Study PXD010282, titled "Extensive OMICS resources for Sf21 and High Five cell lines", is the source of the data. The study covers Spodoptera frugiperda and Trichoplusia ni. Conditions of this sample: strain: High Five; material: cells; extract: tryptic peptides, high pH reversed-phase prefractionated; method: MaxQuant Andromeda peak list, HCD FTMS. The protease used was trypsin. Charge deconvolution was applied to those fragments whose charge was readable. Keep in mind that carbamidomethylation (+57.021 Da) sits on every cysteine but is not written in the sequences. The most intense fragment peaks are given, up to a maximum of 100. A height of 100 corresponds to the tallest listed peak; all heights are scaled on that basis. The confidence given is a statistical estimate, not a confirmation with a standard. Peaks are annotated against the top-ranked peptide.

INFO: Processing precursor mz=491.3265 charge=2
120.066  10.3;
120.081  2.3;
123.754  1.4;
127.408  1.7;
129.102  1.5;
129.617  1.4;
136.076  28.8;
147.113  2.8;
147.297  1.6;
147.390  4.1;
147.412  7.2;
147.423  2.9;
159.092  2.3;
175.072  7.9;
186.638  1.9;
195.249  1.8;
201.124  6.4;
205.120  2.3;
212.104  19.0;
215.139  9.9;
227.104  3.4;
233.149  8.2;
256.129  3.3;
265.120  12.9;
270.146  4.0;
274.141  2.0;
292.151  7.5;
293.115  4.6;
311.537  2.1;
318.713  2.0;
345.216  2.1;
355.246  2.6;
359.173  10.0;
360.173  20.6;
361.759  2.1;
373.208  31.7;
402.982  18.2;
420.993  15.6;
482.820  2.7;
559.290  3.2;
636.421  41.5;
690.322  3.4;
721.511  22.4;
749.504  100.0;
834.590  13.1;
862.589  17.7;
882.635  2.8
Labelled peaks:
y1	120.066
y2	233.149
b3	355.246
b6	636.421
b6(2+)	318.713
b7	749.504
b8	862.589
y2-H2O	215.139
a7	721.511
a8	834.590
Candidate: VVRPLALLT, 95%
Calculated monoisotopic mass: 980.6383 Da
Share of listed intensity explained: 48%
Observed mass: 980.638 Da